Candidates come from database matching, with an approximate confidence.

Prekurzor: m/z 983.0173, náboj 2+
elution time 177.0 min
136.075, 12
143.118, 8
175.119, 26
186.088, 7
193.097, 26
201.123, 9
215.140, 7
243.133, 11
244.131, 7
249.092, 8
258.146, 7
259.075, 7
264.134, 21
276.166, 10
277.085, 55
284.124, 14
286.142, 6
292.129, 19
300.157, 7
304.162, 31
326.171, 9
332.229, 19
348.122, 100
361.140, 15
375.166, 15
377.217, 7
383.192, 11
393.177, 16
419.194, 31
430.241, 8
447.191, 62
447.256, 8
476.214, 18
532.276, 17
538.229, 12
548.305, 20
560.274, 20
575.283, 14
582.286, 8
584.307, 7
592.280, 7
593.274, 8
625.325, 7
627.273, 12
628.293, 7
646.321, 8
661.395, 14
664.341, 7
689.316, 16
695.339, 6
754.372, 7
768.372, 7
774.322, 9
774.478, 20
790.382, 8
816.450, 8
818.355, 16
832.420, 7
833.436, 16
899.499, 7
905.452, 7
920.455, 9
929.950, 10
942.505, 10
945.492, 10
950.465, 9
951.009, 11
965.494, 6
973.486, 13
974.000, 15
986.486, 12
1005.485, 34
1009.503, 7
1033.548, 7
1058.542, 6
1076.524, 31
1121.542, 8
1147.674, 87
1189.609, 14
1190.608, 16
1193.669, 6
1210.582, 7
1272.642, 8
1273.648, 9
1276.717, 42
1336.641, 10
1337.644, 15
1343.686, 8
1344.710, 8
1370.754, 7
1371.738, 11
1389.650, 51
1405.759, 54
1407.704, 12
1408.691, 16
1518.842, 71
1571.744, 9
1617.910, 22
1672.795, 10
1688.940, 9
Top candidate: M(ox)EAVLEEPYILLTDK(cam)K
Chance of being right: 70%
Explained peaks: 332.229 is y2; 447.256 is y3; 548.305 is y4; 661.395 is y5; 774.478 is y6; 1147.674 is y9; 1276.717 is y10; 1405.759 is y11; 1518.842 is y12; 1617.910 is y13; 1688.940 is y14; 277.085 is b2; 348.122 is b3; 447.191 is b4; 560.274 is b5; 689.316 is b6; 818.355 is b7; 259.075 is b2-18; 284.124 is b3-64; 383.192 is b4-64; 249.092 is a2; 419.194 is a4; 532.276 is a5; 215.140 is int. LT; 243.133 is int. LE; 300.157 is int. EAV; 136.075 is imm. Y

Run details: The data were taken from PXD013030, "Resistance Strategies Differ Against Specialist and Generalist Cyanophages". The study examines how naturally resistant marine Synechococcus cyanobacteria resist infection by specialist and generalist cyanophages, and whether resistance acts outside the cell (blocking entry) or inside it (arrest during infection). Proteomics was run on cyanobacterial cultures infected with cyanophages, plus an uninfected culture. Sample conditions: organism: Synechococcus; treatment: cyanophage infection. The digest was prepared with trypsin. Which instrument and fragmentation? Q Exactive and HCD.